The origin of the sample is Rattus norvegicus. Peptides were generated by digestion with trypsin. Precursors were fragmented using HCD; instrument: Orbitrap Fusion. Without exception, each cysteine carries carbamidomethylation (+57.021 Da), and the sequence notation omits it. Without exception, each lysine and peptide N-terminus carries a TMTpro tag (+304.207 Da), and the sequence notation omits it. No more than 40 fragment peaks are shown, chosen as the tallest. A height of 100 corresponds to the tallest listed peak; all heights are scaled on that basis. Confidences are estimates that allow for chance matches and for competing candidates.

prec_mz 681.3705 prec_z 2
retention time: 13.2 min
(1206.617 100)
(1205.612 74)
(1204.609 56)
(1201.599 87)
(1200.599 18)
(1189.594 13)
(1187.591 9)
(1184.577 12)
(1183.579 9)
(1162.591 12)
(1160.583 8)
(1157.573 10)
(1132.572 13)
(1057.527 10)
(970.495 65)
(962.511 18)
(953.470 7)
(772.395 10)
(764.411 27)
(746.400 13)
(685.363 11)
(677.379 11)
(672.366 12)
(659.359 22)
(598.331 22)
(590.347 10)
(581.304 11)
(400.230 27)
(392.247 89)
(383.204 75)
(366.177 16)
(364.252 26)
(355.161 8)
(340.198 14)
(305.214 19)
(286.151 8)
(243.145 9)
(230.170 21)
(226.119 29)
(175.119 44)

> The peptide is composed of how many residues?
10 residues in total.

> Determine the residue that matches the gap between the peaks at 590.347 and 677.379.
A residue mass of 87.032, that of serine (S), matches the observed gap of 87.032.

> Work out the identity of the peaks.
175.119,y1
400.230,y3
598.331,y5
685.363,y6
772.395,y7
970.495,y9
392.247,b1
590.347,b3
677.379,b4
764.411,b5
962.511,b7
286.151,y2-NH3
383.204,y3-NH3
581.304,y5-NH3
953.470,y9-NH3
746.400,b5-H2O
364.252,a1
672.366,prec-H2O(2+)
226.119,PQ internal
305.214,cleaved tag

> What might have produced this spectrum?
1. SPTSSPTPQR: 99%

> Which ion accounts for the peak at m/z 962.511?
At m/z 962.511: b7, corresponding to the first 7 residues (SPTSSPT), charge 1+.